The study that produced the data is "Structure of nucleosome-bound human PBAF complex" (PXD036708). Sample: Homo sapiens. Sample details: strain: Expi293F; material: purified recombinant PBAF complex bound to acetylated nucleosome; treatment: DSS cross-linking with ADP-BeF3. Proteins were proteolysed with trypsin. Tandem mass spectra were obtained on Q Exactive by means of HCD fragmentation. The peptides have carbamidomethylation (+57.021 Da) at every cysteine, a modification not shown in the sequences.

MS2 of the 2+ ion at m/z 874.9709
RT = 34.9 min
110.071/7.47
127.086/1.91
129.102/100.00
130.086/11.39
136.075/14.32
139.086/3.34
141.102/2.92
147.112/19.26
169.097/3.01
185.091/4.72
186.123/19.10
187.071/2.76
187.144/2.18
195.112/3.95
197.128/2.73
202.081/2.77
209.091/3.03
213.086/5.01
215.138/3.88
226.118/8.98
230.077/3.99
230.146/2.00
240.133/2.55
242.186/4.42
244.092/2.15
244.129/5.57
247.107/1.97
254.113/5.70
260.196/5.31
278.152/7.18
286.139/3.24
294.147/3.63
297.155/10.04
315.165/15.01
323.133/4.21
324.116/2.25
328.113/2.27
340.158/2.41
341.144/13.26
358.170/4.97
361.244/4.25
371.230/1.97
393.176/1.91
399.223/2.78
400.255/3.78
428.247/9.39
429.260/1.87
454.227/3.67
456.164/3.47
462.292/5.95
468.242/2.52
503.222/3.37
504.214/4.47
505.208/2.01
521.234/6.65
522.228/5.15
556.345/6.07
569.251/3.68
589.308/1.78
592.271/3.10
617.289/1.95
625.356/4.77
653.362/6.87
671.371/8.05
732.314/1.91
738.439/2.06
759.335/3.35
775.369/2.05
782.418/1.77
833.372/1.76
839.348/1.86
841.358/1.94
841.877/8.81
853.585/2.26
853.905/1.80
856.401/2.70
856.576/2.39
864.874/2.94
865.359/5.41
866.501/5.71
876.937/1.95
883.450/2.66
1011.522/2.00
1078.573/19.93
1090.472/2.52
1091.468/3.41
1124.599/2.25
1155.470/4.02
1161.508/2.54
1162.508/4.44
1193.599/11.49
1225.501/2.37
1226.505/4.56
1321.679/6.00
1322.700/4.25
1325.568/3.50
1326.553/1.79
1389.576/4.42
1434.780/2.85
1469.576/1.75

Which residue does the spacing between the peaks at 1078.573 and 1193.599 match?
Gap: 115.026 | Match: aspartate (D) | Residue mass: 115.027

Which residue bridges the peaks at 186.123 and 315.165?
Here the gap is 129.042, a match for glutamate (E) with its residue mass of 129.043.

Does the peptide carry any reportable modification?
No.

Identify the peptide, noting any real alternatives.
GKELKDPDQLYTTLK
Reliability: high

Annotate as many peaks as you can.
129.102 y(1)-H2O, 130.086 y(1)-NH3, 136.075 imm(Y), 147.112 y(1), 169.097 b(2)-NH3, 186.123 b(2), 242.186 y(2)-H2O, 260.196 y(2), 297.155 b(3)-H2O, 315.165 b(3), 328.113 int. DPD, 341.144 int. PDQ, 361.244 y(3), 371.230 int. KEL, 400.255 a(4), 428.247 b(4), 454.227 int. PDQL, 462.292 y(4), 556.345 b(5), 617.289 int. PDQLY, 625.356 y(5), 653.362 b(6)-H2O, 671.371 b(6), 738.439 y(6), 782.418 y(13)^2, 866.501 y(7), 883.450 b(8), 1011.522 b(9), 1078.573 y(9), 1124.599 b(10), 1193.599 y(10), 1321.679 y(11), 1434.780 y(12)

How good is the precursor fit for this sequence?
Theory gives m/z 874.9751; the error is then -4.8 ppm.

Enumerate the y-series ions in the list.
y1, y2, y3, y4, y5, y6, y7, y9, y10, y11, y12 and y13.

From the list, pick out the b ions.
b2, b3, b4, b5, b6, b8, b9 and b10.